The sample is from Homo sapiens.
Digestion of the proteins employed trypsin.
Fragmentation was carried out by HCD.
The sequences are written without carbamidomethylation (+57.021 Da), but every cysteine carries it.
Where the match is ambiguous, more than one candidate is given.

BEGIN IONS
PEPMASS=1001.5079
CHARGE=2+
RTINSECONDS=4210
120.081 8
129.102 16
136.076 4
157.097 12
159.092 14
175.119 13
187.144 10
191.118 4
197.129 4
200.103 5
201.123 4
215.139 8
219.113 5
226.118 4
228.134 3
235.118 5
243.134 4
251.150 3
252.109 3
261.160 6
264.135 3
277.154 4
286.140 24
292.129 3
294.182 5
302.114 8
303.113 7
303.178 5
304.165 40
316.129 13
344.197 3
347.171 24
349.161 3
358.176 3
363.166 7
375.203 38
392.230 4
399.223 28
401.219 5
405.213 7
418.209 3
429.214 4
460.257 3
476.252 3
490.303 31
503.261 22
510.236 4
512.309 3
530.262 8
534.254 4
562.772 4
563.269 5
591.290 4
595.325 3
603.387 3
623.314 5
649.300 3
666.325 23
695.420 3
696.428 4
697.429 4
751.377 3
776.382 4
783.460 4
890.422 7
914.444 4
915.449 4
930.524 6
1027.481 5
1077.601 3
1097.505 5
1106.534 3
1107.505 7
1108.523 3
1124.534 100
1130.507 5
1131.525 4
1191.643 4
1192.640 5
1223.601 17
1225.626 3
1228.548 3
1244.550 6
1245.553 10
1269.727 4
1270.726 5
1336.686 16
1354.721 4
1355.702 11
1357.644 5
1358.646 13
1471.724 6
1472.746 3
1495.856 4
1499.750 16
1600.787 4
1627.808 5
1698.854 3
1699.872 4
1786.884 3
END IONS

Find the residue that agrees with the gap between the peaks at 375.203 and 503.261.
Gap 128.058: glutamine (Q), residue mass 128.059.

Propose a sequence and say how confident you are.
  (+43.01)-IFAQYLVPHNLETEER (secure, 99%)

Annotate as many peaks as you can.
1124.534: y9; 304.165: b2; 375.203: b3; 347.171: internal FAQ; 666.325: b5; 503.261: b4; 1223.601: y10; 1336.686: y11; 129.102: a1; 1499.750: y12; 175.119: y1; 157.097: b1; 120.081: immonium F; 215.139: internal LE-CO; 363.166: internal AQY; 405.213: internal QYL; 1107.505: y9-NH3; 890.422: y7; 200.103: internal AQ; 219.113: internal FA; 1627.808: y13; 235.118: internal PH; 1027.481: y8; 563.269: y9++ isotope; 562.772: y9++; 1699.872: b14 isotope; 534.254: y4; 136.076: immonium Y; 197.129: internal VP; 914.444: b15++; 510.236: internal FAQY; 191.118: internal FA-CO; 243.134: internal LE; 277.154: internal YL; 591.290: internal PHNLE; 776.382: y6; 292.129: internal QY; 649.300: b5-NH3; 1698.854: b14; 264.135: internal QY-CO; 252.109: internal HN; 476.252: internal AQYL; 228.134: internal NL; 349.161: internal PHN

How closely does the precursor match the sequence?
The calculated m/z comes out at 1001.5051, for an error of +2.8 ppm.

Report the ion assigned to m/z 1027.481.
It is y8 at m/z 1027.481: the last 8 residues (HNLETEER), charge 1+.

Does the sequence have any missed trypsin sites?
No missed sites.